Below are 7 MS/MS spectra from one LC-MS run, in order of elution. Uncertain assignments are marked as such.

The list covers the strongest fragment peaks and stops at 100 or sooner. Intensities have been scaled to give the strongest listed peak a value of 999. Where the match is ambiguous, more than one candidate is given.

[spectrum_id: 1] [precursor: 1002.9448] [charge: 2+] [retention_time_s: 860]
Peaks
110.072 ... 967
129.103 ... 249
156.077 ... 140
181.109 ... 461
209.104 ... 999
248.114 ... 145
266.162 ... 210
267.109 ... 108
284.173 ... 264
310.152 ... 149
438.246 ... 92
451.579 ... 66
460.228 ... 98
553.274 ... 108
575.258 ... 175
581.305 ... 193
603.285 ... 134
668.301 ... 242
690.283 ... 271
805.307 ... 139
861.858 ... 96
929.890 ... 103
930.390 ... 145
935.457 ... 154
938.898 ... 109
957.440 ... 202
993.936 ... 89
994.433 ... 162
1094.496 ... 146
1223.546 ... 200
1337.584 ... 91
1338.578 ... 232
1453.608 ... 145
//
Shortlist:
1. HATKDDNEHPQEPAEHK with a sodium ion in place of a proton (+21.982 Da); the site is not settled - very likely, 90%
Annotated peaks: [(284.173, "y2"), (581.305, "y5"), (957.440, "y8"), (1094.496, "y9"), (1223.546, "y10"), (1337.584, "y11"), (209.104, "b2"), (310.152, "b3"), (438.246, "b4"), (553.274, "b5"), (668.301, "b6"), (929.890, "b16^2"), (129.103, "y1-H2O"), (266.162, "y2-H2O"), (181.109, "a2"), (993.936, "precursor-H2O^2"), (994.433, "precursor-NH3^2"), (267.109, "internal EH"), (110.072, "imm H"), (930.390, "b16^2 iso1")]

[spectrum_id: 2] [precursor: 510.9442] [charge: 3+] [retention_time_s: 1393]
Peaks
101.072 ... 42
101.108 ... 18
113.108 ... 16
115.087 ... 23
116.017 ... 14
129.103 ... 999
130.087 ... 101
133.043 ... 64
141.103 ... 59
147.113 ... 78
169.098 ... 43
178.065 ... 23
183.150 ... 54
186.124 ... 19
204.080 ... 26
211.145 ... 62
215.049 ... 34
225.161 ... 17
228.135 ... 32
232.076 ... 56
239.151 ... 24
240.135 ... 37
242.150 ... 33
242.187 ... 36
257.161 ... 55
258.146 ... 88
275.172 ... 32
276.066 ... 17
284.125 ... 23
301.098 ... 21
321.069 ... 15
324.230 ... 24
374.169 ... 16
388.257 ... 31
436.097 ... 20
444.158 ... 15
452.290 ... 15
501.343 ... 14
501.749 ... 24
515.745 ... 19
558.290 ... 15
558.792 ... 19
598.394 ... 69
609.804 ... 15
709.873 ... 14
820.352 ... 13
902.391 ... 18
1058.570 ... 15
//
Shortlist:
1. LKAC[Carbamidomethyl]C[Carbamidomethyl]DK[Carbamidomethyl]PLLQK - toss-up, 55%
2. LKAC[Carbamidomethyl]C[Carbamidomethyl]D[Carbamidomethyl]KPLLQK - long shot, 20%
Annotated peaks for the first candidate: [(147.113, "y1"), (275.172, "y2"), (388.257, "y3"), (501.343, "y4"), (598.394, "y5"), (1058.570, "y8"), (609.804, "y9^2"), (242.187, "b2"), (515.745, "b8^2"), (129.103, "y1-H2O"), (130.087, "y1-NH3"), (257.161, "y2-H2O"), (258.146, "y2-NH3"), (225.161, "b2-NH3"), (324.230, "internal PLL"), (436.097, "internal C[Carbamidomethyl]C[Carbamidomethyl]D"), (452.290, "internal PLLQ"), (101.072, "imm Q"), (101.108, "imm K"), (133.043, "imm C(cam)")]

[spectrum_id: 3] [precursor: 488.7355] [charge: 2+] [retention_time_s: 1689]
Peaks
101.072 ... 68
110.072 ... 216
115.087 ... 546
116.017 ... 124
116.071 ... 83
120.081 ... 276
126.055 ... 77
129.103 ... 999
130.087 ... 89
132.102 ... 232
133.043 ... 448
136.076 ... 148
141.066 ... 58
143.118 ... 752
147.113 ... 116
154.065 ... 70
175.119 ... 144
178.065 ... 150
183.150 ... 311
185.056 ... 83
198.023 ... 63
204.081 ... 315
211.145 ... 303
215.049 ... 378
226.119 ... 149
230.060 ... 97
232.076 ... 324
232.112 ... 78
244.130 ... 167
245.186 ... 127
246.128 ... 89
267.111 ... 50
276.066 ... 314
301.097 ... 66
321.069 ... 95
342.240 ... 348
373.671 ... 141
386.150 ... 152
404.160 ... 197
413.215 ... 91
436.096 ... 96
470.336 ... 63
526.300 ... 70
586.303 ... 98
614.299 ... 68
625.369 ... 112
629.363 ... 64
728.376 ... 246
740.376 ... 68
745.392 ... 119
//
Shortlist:
1. AC[Carbamidomethyl]C[Carbamidomethyl]DKPLL - near certain, 99%
Backbone bonds with an ion: 5 of 7
Species: Equus caballus
Annotated peaks: [(132.102, "y1"), (245.186, "y2"), (342.240, "y3"), (470.336, "y4"), (745.392, "y6"), (232.076, "b2"), (204.081, "a2"), (133.043, "imm C(cam)")]

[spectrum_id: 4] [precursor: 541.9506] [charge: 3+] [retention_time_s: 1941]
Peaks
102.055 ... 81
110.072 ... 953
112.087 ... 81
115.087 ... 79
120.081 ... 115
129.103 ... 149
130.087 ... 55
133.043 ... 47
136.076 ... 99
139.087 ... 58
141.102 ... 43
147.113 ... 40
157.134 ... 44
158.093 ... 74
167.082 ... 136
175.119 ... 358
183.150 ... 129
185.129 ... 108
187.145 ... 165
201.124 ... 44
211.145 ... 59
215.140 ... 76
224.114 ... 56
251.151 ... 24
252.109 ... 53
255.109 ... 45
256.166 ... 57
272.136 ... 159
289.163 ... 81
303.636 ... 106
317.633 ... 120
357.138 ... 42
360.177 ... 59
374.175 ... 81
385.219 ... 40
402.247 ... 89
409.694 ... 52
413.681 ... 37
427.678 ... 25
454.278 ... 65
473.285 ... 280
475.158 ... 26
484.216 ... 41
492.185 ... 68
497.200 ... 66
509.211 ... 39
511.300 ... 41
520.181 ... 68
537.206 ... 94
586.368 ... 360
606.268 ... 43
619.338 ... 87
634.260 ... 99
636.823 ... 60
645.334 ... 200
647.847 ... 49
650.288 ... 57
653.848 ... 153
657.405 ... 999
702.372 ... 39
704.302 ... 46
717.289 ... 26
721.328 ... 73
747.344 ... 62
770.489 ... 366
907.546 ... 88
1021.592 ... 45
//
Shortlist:
1. LP[Oxidation]C[Carbamidomethyl]SENHLALALNR - likely, 70%
Annotated peaks: [(175.119, "y1"), (289.163, "y2"), (402.247, "y3"), (473.285, "y4"), (586.368, "y5"), (657.405, "y6"), (770.489, "y7"), (907.546, "y8"), (454.278, "y8^2"), (1021.592, "y9"), (511.300, "y9^2"), (619.338, "y11^2"), (717.289, "b6"), (427.678, "b7^2"), (484.216, "b8^2"), (158.093, "y1-NH3"), (272.136, "y2-NH3"), (385.219, "y3-NH3"), (157.134, "internal LA-CO"), (185.129, "internal LA"), (224.114, "internal NH-CO"), (251.151, "internal HL"), (252.109, "internal NH"), (256.166, "internal ALA"), (102.055, "imm E"), (110.072, "imm H"), (112.087, "imm R-NH3"), (133.043, "imm C(cam)")]

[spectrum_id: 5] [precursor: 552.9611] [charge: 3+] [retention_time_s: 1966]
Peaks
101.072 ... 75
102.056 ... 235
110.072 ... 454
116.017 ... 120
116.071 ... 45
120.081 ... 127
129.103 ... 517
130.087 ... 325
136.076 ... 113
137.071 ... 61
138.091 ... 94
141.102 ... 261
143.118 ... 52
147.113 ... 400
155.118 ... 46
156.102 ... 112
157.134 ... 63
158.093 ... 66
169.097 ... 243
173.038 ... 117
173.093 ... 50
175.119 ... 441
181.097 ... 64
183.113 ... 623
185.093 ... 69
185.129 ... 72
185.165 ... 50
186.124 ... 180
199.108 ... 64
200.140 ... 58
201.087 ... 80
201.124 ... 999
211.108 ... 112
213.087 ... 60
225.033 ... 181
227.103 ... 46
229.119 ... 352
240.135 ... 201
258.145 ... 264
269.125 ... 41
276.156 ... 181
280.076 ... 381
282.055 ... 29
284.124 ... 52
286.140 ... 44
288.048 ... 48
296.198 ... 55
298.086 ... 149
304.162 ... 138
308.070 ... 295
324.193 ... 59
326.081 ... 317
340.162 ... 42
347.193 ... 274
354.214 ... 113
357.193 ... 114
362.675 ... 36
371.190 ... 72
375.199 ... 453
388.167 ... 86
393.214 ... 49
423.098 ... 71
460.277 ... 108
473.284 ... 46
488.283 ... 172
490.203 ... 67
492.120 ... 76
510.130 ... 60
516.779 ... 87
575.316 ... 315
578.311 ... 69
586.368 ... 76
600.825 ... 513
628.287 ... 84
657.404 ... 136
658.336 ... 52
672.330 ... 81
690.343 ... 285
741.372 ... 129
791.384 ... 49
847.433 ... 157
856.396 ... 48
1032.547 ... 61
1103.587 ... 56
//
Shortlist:
1. EVIDPAK[Carbamidomethyl]C[Carbamidomethyl]NLLAEK - very likely, 90%
Backbone bonds with an ion: 10 of 13
Species: Equus caballus
Annotated peaks: [(147.113, "y1"), (276.156, "y2"), (347.193, "y3"), (460.277, "y4"), (847.433, "y7"), (1032.547, "y8"), (516.779, "y8^2"), (1103.587, "y9"), (600.825, "y10^2"), (658.336, "y11^2"), (229.119, "b2"), (129.103, "y1-H2O"), (130.087, "y1-NH3"), (258.145, "y2-H2O"), (211.108, "b2-H2O"), (324.193, "b3-H2O"), (102.056, "a1"), (201.124, "a2"), (284.124, "internal DPA"), (354.214, "internal PAK[Carbamidomethyl]"), (388.167, "internal C[Carbamidomethyl]NL"), (628.287, "internal PAK[Carbamidomethyl]C[Carbamidomethyl]N"), (741.372, "internal PAK[Carbamidomethyl]C[Carbamidomethyl]NL")]

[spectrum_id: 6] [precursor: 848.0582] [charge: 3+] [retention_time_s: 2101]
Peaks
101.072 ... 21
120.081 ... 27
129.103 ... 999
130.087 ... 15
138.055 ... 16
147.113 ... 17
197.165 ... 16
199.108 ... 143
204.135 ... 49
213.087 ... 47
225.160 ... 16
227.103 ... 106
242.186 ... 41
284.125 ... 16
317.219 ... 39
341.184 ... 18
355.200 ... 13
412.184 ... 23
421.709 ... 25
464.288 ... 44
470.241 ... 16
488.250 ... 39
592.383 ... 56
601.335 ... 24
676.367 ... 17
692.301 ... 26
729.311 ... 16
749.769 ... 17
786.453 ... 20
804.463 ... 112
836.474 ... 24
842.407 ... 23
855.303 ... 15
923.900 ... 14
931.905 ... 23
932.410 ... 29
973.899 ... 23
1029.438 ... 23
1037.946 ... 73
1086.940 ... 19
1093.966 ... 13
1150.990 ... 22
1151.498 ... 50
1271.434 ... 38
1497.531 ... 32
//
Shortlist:
1. LKPEPDAQC[Carbamidomethyl]AAFQEDPDKFLGK, carrying a calcium ion in place of two protons (+37.947 Da) at an undetermined site - toss-up, 40%
Annotated peaks: [(147.113, "y1"), (204.135, "y2"), (317.219, "y3"), (464.288, "y4"), (592.383, "y5"), (842.407, "y7"), (421.709, "y7^2"), (931.905, "y16^2"), (1037.946, "y18^2"), (1150.990, "y20^2"), (242.186, "b2"), (129.103, "y1-H2O"), (130.087, "y1-NH3"), (1029.438, "y18-NH3^2"), (1093.966, "y19-NH3^2"), (225.160, "b2-NH3"), (284.125, "internal PDA"), (355.200, "internal KPE"), (412.184, "internal PDAQ"), (101.072, "imm Q"), (120.081, "imm F"), (932.410, "y16^2 iso1"), (1151.498, "y20^2 iso1")]

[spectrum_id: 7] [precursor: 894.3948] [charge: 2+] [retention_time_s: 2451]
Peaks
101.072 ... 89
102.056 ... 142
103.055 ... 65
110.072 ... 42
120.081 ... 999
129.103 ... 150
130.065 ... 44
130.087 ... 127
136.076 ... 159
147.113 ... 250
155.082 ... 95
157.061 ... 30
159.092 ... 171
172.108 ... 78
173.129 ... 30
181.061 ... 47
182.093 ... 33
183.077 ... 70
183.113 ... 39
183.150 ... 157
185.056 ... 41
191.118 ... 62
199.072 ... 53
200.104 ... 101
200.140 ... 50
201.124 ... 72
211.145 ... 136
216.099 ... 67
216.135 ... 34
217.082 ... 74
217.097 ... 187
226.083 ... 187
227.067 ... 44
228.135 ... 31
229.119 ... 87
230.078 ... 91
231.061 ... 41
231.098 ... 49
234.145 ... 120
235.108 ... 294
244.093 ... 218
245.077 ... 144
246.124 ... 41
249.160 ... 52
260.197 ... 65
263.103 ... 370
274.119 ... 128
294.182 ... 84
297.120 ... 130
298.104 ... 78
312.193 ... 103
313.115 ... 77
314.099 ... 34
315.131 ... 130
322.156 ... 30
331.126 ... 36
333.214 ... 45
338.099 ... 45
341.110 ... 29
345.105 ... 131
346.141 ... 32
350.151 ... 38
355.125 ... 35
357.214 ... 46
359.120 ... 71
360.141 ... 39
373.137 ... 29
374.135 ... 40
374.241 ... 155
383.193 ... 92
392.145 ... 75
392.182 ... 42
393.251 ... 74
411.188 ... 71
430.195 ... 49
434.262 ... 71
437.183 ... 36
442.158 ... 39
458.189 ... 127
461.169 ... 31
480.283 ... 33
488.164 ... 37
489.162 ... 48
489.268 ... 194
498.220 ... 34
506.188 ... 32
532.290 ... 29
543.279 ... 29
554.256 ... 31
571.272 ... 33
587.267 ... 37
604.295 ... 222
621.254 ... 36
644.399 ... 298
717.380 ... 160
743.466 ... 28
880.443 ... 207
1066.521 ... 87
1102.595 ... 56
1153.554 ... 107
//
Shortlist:
1. FDENESWYLDDNIK - near certain, 99%
Backbone bonds with an ion: 12 of 13
Species: Equus caballus
Annotated peaks: [(147.113, "y1"), (260.197, "y2"), (374.241, "y3"), (489.268, "y4"), (604.295, "y5"), (717.380, "y6"), (880.443, "y7"), (1066.521, "y8"), (1153.554, "y9"), (263.103, "b2"), (392.145, "b3"), (506.188, "b4"), (129.103, "y1-H2O"), (130.087, "y1-NH3"), (357.214, "y3-NH3"), (587.267, "y5-NH3"), (374.135, "b3-H2O"), (489.162, "b4-NH3"), (235.108, "a2"), (199.072, "internal ES-H2O"), (200.140, "internal NI-CO"), (201.124, "internal LD-CO"), (216.099, "internal EN-CO"), (217.082, "internal ES"), (226.083, "internal EN-H2O"), (227.067, "internal DE-H2O"), (228.135, "internal NI"), (229.119, "internal LD"), (230.078, "internal DN"), (231.061, "internal DD"), (244.093, "internal EN"), (245.077, "internal DE"), (246.124, "internal SW-CO"), (274.119, "internal SW"), (313.115, "internal NES-H2O"), (322.156, "internal WY-CO"), (331.126, "internal NES"), (341.110, "internal DEN-H2O"), (345.105, "internal DDN"), (350.151, "internal WY"), (355.125, "internal ENE-H2O"), (359.120, "internal DEN"), (373.137, "internal ENE"), (392.182, "internal YLD"), (437.183, "internal SWY"), (458.189, "internal LDDN"), (488.164, "internal DENE"), (102.056, "imm E"), (120.081, "imm F"), (136.076, "imm Y"), (159.092, "imm W")]

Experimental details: The biological material was derived from Equus caballus. Sample details: material: synovial fluid; extract: native (no depletion). enzyme=trypsin. Mass spectrometer: Q Exactive.